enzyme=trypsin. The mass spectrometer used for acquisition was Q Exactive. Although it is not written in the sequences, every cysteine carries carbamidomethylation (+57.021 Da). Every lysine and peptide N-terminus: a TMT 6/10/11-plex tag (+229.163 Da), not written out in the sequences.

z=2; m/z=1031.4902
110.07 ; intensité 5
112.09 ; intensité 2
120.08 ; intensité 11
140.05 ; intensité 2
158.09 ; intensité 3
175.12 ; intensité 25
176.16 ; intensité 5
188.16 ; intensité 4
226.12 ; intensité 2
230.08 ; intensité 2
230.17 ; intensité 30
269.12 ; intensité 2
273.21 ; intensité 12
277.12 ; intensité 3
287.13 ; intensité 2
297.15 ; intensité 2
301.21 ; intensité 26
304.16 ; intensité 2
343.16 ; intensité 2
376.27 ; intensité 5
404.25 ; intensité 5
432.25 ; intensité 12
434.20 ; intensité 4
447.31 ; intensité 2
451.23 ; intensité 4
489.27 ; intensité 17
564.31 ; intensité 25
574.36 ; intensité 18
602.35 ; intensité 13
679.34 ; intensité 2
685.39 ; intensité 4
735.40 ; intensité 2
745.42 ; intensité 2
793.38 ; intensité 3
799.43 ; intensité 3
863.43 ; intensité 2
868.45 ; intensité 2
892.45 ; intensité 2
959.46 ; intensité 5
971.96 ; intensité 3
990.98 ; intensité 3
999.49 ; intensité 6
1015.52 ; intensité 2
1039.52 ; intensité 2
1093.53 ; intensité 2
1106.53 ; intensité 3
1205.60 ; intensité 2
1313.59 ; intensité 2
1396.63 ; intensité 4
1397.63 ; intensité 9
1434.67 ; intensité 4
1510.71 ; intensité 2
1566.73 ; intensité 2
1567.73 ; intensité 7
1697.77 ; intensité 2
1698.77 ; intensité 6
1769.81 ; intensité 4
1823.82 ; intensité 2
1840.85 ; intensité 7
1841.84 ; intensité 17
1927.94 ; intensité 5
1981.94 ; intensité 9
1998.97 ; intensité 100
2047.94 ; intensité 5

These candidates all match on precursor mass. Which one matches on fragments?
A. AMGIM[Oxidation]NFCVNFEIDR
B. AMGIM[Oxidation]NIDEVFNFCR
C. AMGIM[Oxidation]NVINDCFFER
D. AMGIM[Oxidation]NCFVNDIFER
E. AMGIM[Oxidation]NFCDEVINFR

Answer: D
Ion matches (b and y): 10 for A, 7 for B, 9 for C, 14 for D and 8 for E.

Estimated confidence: 99%
Annotation: y1 +R = 175.12; y2 +E = 304.16; y3 +F = 451.23; y4 +I = 564.31; y5 +D = 679.34; y6 +N = 793.38; y7 +V = 892.45; y8 +F = 1039.52; y10 +NC = 1313.59; b1 +A = 301.21; b2 +M = 432.25; b3 +G = 489.27; b4 +I = 602.35; b6 +M[Oxidation]N = 863.43; y1-NH3 = 158.09; y2-NH3 = 287.13; y3-NH3 = 434.20; y11-CH4SO = 1396.63; y13-CH4SO = 1566.73; y14-CH4SO = 1697.77; b5-CH4SO = 685.39; b6-CH4SO = 799.43; b7-CH4SO = 959.46; b8-CH4SO = 1106.53; b9-CH4SO = 1205.60; b11-CH4SO = 1434.67; a1 = 273.21; a2 = 404.25; a4 = 574.36; prec-CH4SO^2 = 999.49; int. NDI = 343.16; immonium R-NH3 = 112.09; immonium F = 120.08; whole tag = 230.17